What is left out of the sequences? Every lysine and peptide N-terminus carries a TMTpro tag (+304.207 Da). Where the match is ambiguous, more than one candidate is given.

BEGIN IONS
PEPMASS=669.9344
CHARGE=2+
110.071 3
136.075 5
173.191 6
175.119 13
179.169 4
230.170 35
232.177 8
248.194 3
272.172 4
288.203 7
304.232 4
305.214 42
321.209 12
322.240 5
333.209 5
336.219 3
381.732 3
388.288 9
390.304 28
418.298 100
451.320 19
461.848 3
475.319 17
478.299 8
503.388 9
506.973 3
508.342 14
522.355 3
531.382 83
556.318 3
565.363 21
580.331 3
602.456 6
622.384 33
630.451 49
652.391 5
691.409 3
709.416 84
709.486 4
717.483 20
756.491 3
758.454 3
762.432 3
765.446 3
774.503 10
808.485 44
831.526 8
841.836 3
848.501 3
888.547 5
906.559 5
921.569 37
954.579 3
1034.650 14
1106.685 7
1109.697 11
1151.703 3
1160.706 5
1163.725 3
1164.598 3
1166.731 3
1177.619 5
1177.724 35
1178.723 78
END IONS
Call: LLVSGGGK - confident, 99%
Modified residues: only the fixed ones | Calculated monoisotopic mass: 1337.8528 Da | Taxon: Mus musculus | Measured neutral mass: 1337.854 Da
Annotated peaks: y1 = 451.32, y2 = 508.34, y3 = 565.36, y4 = 622.38, y5 = 709.42, y6 = 808.49, y7 = 921.57, b1 = 418.30, b2 = 531.38, b3 = 630.45, b4 = 717.48, b5 = 774.50, b6 = 831.53, b7 = 888.55, y5-H2O = 691.41, b5-H2O = 756.49, a1 = 390.30, a2 = 503.39, a3 = 602.46, whole tag = 305.21

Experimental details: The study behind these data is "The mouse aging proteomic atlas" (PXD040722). The sample comes from Mus musculus. Experimental condition: strain: C57BL/6J; genotype: wild type; mixed in run: ages 6, 15, 24 and 30 months. Proteins were subjected to digestion with trypsin. The instrument in this experiment was Orbitrap Fusion Lumos.